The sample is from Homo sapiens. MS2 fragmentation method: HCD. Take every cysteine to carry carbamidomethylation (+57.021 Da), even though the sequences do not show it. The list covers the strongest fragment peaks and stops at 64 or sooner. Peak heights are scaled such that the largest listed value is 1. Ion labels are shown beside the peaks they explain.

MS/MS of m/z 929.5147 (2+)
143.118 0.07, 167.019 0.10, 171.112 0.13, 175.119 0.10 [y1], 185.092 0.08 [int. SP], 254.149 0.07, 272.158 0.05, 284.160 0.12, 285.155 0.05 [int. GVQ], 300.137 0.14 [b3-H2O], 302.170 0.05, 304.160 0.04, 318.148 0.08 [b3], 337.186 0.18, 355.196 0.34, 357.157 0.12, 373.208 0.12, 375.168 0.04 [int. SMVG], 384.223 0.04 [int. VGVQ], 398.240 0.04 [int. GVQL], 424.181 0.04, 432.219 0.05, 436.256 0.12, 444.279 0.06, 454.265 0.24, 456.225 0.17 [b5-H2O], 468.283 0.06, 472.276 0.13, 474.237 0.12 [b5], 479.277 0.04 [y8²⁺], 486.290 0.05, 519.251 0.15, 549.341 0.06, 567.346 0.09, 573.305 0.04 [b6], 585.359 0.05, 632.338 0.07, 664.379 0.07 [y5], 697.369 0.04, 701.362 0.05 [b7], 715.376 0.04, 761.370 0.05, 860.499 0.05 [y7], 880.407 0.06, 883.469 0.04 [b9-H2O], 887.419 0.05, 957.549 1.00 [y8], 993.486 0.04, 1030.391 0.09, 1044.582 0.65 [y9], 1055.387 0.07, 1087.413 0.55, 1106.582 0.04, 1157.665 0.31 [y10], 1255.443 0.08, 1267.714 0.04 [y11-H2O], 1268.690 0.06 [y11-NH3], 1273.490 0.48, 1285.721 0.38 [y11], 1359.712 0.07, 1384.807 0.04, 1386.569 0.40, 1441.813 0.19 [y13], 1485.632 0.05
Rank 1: VSMVGVQLSPPVTFQLR
Assignment confidence: 99%
Chemical formula: C84H140N22O23S
Cleavages seen: 10 of 16
Protein match: Nucleoplasmin-2 (NPM2, Q86SE8)
Location: 91-107
Taxon: Homo sapiens